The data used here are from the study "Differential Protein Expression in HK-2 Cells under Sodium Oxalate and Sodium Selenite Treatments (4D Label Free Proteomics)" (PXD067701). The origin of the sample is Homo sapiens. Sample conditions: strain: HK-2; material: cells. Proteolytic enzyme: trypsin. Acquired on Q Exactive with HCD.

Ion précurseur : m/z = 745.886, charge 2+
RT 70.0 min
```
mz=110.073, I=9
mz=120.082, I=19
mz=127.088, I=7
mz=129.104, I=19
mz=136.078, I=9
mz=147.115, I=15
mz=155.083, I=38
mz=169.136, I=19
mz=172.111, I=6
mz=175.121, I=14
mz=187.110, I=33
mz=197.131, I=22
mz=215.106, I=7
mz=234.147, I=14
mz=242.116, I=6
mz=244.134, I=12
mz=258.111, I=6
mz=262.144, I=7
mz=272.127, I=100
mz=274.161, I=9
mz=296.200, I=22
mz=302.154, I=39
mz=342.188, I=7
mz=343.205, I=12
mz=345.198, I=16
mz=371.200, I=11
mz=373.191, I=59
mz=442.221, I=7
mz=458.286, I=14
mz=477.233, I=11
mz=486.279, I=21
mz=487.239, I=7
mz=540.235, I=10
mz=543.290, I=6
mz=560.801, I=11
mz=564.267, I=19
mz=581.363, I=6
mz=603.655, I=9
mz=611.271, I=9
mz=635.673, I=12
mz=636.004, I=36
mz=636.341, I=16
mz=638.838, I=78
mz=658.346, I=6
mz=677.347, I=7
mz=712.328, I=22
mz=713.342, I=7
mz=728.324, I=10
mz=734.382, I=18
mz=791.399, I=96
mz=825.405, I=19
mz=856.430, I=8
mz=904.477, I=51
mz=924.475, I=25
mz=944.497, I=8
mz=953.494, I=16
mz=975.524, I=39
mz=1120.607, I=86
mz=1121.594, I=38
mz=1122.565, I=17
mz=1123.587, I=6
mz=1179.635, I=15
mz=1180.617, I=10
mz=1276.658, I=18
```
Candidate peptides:
1. DVPGFAIGGLSGGESK (confidence 99%)
Modified residues: none; Backbone bonds with an ion: 11 of 15; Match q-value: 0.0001; Source protein: Queuine tRNA-ribosyltransferase catalytic subunit 1 (QTRT1, Q9BXR0); Protein positions: 221-236; Organism: Homo sapiens; Precursor neutral mass: 1489.757 Da
Annotated peaks: y9 791.40; y14++ 638.84; int. PGFA 373.19; y10 904.48; y11 975.52; int. PGF 302.15; a2 187.11; int. PGFAI 486.28; immonium F 120.08; y6 564.27; y1-H2O 129.10; y14 1276.66; y8 734.38; y12 1122.57; y1 147.12; y2 234.15; y5 477.23; y7 677.35; b2 215.11